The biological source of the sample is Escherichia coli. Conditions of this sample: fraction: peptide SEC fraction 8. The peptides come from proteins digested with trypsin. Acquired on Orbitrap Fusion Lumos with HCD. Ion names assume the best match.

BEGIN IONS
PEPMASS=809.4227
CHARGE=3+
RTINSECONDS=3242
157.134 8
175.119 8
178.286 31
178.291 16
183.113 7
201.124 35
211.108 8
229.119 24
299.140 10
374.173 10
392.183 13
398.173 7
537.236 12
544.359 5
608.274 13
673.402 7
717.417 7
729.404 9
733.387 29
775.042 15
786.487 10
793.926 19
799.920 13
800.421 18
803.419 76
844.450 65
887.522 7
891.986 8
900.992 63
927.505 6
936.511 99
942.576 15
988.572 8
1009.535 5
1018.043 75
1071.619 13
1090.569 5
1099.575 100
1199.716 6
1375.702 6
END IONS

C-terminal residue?
Arginine [R].

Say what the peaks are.
y1 175.119 | y4 544.359 | y5 673.402 | y6 786.487 | y8 942.576 | y9 1071.619 | y10 1199.716 | y12^2 729.404 | y13^2 793.926 | y14^2 844.450 | y15^2 900.992 | y16^2 936.511 | y17^2 1018.043 | y18^2 1099.575 | y18^3 733.387 | b2 229.119 | b3 392.183 | y15-H2O^2 891.986 | y16-H2O^2 927.505 | y17-NH3^2 1009.535 | y18-H2O^2 1090.569 | b2-H2O 211.108 | b3-H2O 374.173 | b4-H2O 537.236 | b5-H2O 608.274 | a2 201.124 | parent-H2O^3 803.419 | int. YYA 398.173

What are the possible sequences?
EVYYALTEEEKEGVLEQLKR
Chance of being right: 0.99